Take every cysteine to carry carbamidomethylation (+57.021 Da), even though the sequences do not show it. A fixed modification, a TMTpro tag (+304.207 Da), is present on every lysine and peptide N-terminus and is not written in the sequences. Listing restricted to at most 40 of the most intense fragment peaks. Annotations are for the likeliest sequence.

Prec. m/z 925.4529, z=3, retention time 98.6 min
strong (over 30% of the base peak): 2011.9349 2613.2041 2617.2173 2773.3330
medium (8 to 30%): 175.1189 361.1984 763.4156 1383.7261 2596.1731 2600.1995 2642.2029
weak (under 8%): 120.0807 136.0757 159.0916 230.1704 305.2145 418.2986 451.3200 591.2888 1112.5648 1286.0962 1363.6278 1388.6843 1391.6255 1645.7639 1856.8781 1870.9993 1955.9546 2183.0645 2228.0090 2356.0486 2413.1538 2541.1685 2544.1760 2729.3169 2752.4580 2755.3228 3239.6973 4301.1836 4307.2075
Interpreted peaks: no ion series assigned
Proposed sequence: unidentified

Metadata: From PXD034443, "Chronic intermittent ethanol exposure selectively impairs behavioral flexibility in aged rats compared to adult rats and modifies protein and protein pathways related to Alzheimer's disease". Taxon: Rattus norvegicus. The sample: material: hippocampus; time: aged (70 weeks old at start); tmt mix: ethanol gavage and water gavage rats; fraction: 24. Enzyme: trypsin. The instrument in this experiment was Q Exactive HF.